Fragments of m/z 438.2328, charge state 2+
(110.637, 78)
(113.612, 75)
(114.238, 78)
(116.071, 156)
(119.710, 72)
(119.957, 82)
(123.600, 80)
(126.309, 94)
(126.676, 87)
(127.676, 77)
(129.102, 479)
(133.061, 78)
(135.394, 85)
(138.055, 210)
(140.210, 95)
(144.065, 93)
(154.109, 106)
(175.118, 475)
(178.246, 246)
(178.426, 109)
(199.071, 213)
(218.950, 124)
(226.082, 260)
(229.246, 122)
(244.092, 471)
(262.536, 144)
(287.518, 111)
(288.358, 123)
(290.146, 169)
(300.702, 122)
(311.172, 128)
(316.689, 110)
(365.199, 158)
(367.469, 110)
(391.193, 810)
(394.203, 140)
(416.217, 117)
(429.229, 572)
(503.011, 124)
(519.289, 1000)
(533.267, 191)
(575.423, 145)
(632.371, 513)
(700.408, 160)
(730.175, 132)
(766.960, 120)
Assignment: NEIKSER - 45%
What each peak is: 175.118 is y1, 391.193 is y3, 519.289 is y4, 632.371 is y5, 316.689 is y5²⁺, 244.092 is b2, 226.082 is b2-H2O, 429.229 is precursor-H2O²⁺

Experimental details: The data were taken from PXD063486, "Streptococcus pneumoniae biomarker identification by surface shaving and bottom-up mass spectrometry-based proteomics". Sample source (organism): Streptococcus pneumoniae. Conditions of this sample: strain: CCUG 17113; material: intact cells (surface-shaved peptides); medium: Columbia agar with 5% horse blood; time: 18 h (stationary phase); extract: trypsin surface shaving; method: Orbitrap Fusion Lumos, DDA. The enzyme used for digestion was trypsin.